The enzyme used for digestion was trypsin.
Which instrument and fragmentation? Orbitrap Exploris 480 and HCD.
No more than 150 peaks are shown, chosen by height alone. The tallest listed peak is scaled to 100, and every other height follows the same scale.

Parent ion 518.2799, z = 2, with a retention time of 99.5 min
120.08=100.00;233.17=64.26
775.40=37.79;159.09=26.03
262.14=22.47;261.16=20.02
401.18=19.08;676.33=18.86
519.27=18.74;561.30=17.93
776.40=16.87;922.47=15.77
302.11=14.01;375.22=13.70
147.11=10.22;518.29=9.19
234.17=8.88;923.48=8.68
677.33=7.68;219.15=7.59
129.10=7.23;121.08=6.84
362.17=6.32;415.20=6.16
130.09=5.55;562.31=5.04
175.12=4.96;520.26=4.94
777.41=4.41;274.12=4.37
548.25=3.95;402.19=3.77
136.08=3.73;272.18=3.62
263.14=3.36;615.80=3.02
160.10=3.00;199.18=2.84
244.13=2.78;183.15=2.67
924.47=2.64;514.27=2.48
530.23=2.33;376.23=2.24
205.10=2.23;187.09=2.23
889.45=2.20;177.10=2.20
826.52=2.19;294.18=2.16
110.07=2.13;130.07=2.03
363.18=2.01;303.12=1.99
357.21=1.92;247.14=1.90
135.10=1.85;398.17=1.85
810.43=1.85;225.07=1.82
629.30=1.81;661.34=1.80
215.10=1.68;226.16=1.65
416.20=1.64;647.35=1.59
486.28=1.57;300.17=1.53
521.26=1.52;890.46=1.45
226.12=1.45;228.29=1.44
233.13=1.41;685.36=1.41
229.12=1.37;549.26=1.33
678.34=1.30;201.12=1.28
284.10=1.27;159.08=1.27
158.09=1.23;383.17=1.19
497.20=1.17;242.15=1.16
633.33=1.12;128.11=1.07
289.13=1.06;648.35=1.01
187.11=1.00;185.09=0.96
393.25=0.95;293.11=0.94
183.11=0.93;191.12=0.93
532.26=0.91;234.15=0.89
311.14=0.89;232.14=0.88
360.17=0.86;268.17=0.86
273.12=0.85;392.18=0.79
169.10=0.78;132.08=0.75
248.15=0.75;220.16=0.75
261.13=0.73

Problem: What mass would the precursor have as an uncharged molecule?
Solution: It comes to 1034.545 Da, via (m/z − 1.00728) × 2.

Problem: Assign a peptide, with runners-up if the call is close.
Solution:
1. LFVDWIDK (confidence 0.99)

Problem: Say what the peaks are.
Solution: {"120.08": "F immonium", "121.08": "F immonium M+1", "129.10": "y1-H2O", "130.09": "y1-NH3", "147.11": "y1", "159.09": "W immonium", "160.10": "W immonium M+1", "187.11": "VD-CO internal", "201.12": "ID-CO internal", "215.10": "VD internal", "219.15": "FV-CO internal", "220.16": "FV-CO internal M+1", "229.12": "ID internal", "233.17": "a2", "234.17": "a2 M+1", "244.13": "y2-H2O", "247.14": "FV internal", "261.16": "b2", "262.14": "y2", "263.14": "y2 M+1", "272.18": "WI-CO internal", "274.12": "DW-CO internal", "300.17": "WI internal", "302.11": "DW internal", "303.12": "DW internal M+1", "357.21": "y3-H2O", "362.17": "FVD internal", "363.18": "FVD internal M+1", "375.22": "y3", "376.23": "y3 M+1", "401.18": "VDW internal", "402.19": "VDW internal M+1", "415.20": "DWI internal", "416.20": "DWI internal M+1", "514.27": "VDWI internal", "530.23": "DWID internal", "548.25": "FVDW internal", "549.26": "FVDW internal M+1", "561.30": "y4", "562.31": "y4 M+1", "661.34": "b5", "676.33": "y5", "677.33": "y5 M+1", "678.34": "y5 M+2", "775.40": "y6", "776.40": "y6 M+1", "777.41": "y6 M+2", "889.45": "b7", "890.46": "b7 M+1", "922.47": "y7", "923.48": "y7 M+1", "924.47": "y7 M+2"}

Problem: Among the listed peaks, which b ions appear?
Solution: b2, b5 and b7.